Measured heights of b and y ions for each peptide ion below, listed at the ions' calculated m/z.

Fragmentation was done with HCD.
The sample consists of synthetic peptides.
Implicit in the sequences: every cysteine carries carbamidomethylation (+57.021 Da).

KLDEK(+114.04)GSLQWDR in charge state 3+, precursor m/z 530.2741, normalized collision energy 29
175.12 : 29 [y1]
238.62 : 3 [y3++]
242.19 : 4 [b2]
290.15 : 20 [y2]
302.65 : 6 [y4++]
357.21 : 11 [b3]
359.19 : 4 [y5++]
364.70 : 4 [b5++]
393.21 : 3 [b6++]
436.73 : 4 [b7++]
476.23 : 100 [y3]
486.26 : 12 [b4]
493.27 : 8 [b8++]
552.28 : 4 [y8++]
557.30 : 4 [b9++]
604.28 : 98 [y4]
616.80 : 4 [y9++]
650.34 : 3 [b10++]
674.32 : 10 [y10++]
717.37 : 29 [y5]
728.39 : 9 [b5]
730.86 : 7 [y11++]
785.42 : 9 [b6]
804.40 : 16 [y6]
861.42 : 33 [y7]
872.45 : 19 [b7]
985.53 : 12 [b8]

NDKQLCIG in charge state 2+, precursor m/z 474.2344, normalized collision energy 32
189.12 : 71 [y2]
230.08 : 21 [b2]
300.16 : 11 [b5++]
349.15 : 30 [y3]
358.17 : 30 [b3]
380.18 : 13 [b6++]
486.23 : 60 [b4]
599.31 : 100 [b5]
718.39 : 14 [y6]
759.35 : 84 [b6]

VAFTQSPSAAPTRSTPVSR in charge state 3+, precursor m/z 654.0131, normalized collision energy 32
171.11 : 20 [b2]
175.12 : 4 [y1]
318.18 : 8 [b3]
419.23 : 5 [b4]
458.27 : 2 [y4]
500.78 : 6 [y9++]
536.30 : 5 [y10++]
547.29 : 2 [b5]
571.82 : 3 [y11++]
615.33 : 9 [y12++]
634.32 : 1 [b6]
646.35 : 1 [y6]
663.86 : 100 [y13++]
707.38 : 96 [y14++]
771.41 : 57 [y15++]
800.41 : 2 [b16++]
821.93 : 60 [y16++]
895.46 : 33 [y17++]
930.98 : 10 [y18++]

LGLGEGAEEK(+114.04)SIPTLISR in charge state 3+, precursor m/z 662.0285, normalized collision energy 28
171.11 : 5 [b2]
175.12 : 2 [y1]
262.15 : 2 [y2]
284.20 : 2 [b3]
341.22 : 1 [b4]
343.71 : 22 [y6++]
375.24 : 4 [y3]
470.26 : 2 [b5]
488.32 : 5 [y4]
527.28 : 1 [b6]
564.84 : 1 [y9++]
589.37 : 6 [y5]
593.29 : 2 [b11++]
598.32 : 2 [b7]
649.83 : 1 [b12++]
686.42 : 100 [y6]
727.36 : 2 [b8]
729.40 : 2 [y12++]
757.91 : 4 [y13++]
799.50 : 3 [y7]
822.43 : 2 [y14++]
850.94 : 7 [y15++]
856.40 : 5 [b9]
886.54 : 8 [y8]
907.49 : 3 [y16++]
936.00 : 6 [y17++]
1098.54 : 2 [b10]
1185.57 : 5 [b11]
1257.72 : 1 [y10]
1298.66 : 3 [b12]

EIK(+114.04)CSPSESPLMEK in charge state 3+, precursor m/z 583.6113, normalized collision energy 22
147.11 : 7 [y1]
243.13 : 9 [b2]
276.16 : 8 [y2]
309.17 : 15 [y5++]
352.69 : 11 [y6++]
407.20 : 9 [y3]
415.20 : 2 [b6++]
417.21 : 3 [y7++]
458.71 : 4 [b7++]
485.27 : 6 [b3]
509.25 : 100 [y9++]
520.28 : 5 [y4]
523.23 : 3 [b8++]
552.77 : 13 [y10++]
566.75 : 3 [b9++]
617.33 : 54 [y5]
632.78 : 8 [y11++]
645.30 : 3 [b4]
704.36 : 59 [y6]
732.33 : 9 [b5]
753.85 : 56 [y12++]
810.39 : 4 [y13++]
833.41 : 38 [y7]
916.42 : 2 [b7]
920.44 : 35 [y8]
1017.49 : 36 [y9]
1104.52 : 3 [y10]

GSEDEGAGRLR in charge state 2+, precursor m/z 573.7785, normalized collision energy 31
145.06 : 4 [b2]
175.12 : 17 [y1]
274.10 : 1 [b3]
286.68 : 1 [y5++]
288.20 : 5 [y2]
315.20 : 28 [y6++]
379.72 : 100 [y7++]
389.13 : 4 [b4]
437.23 : 24 [y8++]
501.33 : 3 [y4]
501.75 : 7 [y9++]
518.17 : 1 [b5]
545.27 : 5 [y10++]
629.38 : 7 [y6]
758.43 : 2 [y7]
859.35 : 5 [b9]
873.45 : 1 [y8]
972.44 : 5 [b10]